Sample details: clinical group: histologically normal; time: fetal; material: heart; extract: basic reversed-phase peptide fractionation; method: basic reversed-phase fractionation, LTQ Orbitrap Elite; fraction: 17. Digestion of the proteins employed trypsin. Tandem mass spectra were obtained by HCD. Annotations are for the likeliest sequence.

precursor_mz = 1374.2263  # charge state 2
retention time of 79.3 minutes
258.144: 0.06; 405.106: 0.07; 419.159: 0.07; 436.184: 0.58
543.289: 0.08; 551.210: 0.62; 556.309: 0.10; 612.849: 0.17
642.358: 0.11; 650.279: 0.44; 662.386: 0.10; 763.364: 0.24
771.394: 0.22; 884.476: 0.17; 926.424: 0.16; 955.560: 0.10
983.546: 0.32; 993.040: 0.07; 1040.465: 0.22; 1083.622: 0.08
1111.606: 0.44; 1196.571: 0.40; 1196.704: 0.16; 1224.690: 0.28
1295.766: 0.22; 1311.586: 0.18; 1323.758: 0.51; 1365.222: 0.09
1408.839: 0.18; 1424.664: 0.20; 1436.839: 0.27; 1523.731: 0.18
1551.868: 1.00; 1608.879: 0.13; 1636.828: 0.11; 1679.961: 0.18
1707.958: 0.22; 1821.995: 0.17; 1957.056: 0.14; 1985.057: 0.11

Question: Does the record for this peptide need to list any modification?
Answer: Yes. To report: carbamidomethylation on C22.

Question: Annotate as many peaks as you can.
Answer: 436.184 y3 +C[+57.0215]EK, 551.210 y4 +D, 650.279 y5 +V, 763.364 y6 +L, 926.424 y7 +Y, 1040.465 y8 +N, 1196.571 y10 +GV, 1311.586 y11 +D, 1424.664 y12 +I, 1523.731 y13 +V, 1636.828 y14 +I, 543.289 b5, 642.358 b6 +V, 771.394 b7 +E, 884.476 b8 +L, 983.546 b9 +V, 1111.606 b10 +Q, 1224.690 b11 +I, 1323.758 b12 +V, 662.386 b12(2+), 1436.839 b13 +I, 1551.868 b14 +D, 1608.879 b15 +G, 1707.958 b16 +V, 1821.995 b17 +N, 1985.057 b18 +Y, 993.040 b18(2+), 258.144 y2-18, 419.159 y3-17, 1295.766 a12, 1408.839 a13, 1679.961 a16, 1957.056 a18, 1365.222 precursor-18(2+), 405.106 internal DC[+57.0215]E

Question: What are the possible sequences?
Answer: IGRSEVELVQIVIDGVNYLVDC[+57.0215]EK [0.99]

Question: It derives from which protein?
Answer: Creatine kinase S-type, mitochondrial (CKMT2, P17540), residues 376 to 399.

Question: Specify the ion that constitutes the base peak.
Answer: At m/z 1551.868: b14, corresponding to the first 14 residues (IGRSEVELVQIVID), charge 1+.

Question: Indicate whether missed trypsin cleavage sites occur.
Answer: The count is 1, after R3.